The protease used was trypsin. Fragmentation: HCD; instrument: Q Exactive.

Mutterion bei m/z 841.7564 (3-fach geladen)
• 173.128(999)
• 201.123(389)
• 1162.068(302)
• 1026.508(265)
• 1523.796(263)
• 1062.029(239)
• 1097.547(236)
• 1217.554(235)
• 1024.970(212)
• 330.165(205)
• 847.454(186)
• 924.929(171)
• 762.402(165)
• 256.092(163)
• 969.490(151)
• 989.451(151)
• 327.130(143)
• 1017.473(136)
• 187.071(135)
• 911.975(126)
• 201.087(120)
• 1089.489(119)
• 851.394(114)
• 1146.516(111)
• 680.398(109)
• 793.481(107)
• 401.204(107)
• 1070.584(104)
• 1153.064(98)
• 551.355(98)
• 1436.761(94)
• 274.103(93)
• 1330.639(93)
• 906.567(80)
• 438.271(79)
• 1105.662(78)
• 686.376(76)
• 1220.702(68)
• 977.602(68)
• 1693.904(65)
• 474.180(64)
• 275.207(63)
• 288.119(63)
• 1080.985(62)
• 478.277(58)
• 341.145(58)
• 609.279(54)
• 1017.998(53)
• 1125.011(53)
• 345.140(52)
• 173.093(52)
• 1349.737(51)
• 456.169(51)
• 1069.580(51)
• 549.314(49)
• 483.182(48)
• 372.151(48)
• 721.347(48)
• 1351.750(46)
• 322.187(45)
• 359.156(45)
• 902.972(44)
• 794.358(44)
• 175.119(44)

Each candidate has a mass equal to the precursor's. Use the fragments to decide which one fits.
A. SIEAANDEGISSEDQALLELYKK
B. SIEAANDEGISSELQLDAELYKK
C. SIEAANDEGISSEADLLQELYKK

It's A: SIEAANDEGISSEDQALLELYKK.

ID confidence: 99%
Ions assigned: 173.093 internal EA-CO | 173.128 a2+ | 187.071 internal EG | 201.087 internal EA | 201.123 b2+ | 275.207 y2+ | 330.165 b3+ | 372.151 internal AAND | 401.204 b4+ | 438.271 y3+ | 551.355 y4+ | 680.398 y5+ | 762.402 y13++ | 793.481 y6+ | 847.454 y15++ | 902.972 y16-H2O++ | 906.567 y7+ | 911.975 y16++ | 969.490 y17++ | 977.602 y8+ | 1017.998 y18-NH3++ | 1026.508 y18++ | 1062.029 y19++ | 1097.547 y20++ | 1105.662 y9+ | 1153.064 y21-H2O++ | 1162.068 y21++ | 1349.737 y11+ | 1436.761 y12+ | 1523.796 y13+ | 1693.904 y15+